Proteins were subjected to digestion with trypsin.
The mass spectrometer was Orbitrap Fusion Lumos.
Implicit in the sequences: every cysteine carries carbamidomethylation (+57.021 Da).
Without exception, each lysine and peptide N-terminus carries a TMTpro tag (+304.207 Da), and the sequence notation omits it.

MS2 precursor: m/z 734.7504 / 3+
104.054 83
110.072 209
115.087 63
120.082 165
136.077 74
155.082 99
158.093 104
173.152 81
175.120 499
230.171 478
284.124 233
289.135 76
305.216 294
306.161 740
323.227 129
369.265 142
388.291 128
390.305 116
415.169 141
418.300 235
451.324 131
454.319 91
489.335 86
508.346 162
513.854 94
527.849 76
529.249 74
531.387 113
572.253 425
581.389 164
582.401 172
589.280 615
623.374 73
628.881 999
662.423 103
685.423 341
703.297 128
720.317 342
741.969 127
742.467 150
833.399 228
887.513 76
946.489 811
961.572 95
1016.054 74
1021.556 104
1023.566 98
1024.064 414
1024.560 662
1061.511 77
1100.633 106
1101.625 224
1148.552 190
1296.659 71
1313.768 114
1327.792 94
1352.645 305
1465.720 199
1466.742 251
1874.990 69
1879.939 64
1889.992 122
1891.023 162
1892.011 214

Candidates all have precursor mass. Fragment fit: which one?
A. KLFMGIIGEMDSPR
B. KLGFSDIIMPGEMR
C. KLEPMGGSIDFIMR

Answer: B
b and y ion matches: 4 for A, 16 for B and 5 for C.

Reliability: very strong
Labelled peaks: y1 175.120 | y2 306.161 | y5 589.280 | y6 720.317 | y7 833.399 | y8 946.489 | y9 1061.511 | y10 1148.552 | y12 1352.645 | y13 1465.720 | b1^2 369.265 | b3^2 454.319 | b4^2 527.849 | b6^2 628.881 | b7^2 685.423 | b8^2 741.969 | y1-17 158.093 | y2-17 289.135 | y5-17 572.253 | y6-17 703.297 | precursor^2 1101.625 | internal PG 155.082 | internal PGE 284.124 | internal MPGE 415.169 | imm. M 104.054 | imm. F 120.082 | cleaved tag 305.216 | b8^2+i 742.467